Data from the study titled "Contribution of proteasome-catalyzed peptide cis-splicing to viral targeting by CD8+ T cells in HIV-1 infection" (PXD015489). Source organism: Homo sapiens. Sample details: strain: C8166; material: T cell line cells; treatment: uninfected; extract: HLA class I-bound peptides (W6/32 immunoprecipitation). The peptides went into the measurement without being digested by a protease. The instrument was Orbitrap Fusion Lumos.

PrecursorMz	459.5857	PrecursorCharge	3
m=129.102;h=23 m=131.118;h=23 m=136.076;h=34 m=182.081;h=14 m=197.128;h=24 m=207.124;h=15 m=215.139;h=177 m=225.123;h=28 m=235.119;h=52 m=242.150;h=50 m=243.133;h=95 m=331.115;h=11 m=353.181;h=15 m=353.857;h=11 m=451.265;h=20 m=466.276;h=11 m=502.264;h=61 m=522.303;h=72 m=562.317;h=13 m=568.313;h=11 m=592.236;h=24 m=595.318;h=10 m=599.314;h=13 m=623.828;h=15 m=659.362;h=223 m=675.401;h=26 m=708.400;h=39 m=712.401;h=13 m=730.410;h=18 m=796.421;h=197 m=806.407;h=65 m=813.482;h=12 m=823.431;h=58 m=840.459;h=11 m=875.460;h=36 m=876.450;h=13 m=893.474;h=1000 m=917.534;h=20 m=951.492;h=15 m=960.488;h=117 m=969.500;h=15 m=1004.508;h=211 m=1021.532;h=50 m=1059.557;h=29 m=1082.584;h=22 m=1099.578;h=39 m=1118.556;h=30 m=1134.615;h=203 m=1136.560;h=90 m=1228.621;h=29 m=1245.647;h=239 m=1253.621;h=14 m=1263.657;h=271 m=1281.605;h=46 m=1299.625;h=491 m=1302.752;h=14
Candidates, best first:
* LEIQPHHARLY - 0.99
Modifications: none; Elemental formula: C63H97N19O16; Calculated mass: 1375.7361 Da; Cleavages seen: 10 of 10; Source protein: GPI ethanolamine phosphate transferase 3, catalytic subunit (PIGO, Q8TEQ8); Position in protein: 111-121; Species: Homo sapiens; Stretches of unproven order: none
Peak assignments: 136.076 immonium Y, 182.081 y_1, 207.124 int. PH-CO, 215.139 a_2, 225.123 b_2-H2O, 235.119 int. PH, 242.150 int. IQ, 243.133 b_2, 451.265 y_3, 502.264 int. HHAR, 522.303 y_4, 599.314 int. PHHAR, 659.362 y_5, 712.401 int. PHHARL, 796.421 y_6, 876.450 y_7-NH3, 893.474 y_7, 1004.508 y_8-NH3, 1021.532 y_8, 1082.584 b_9, 1134.615 y_9, 1245.647 y_10-H2O, 1263.657 y_10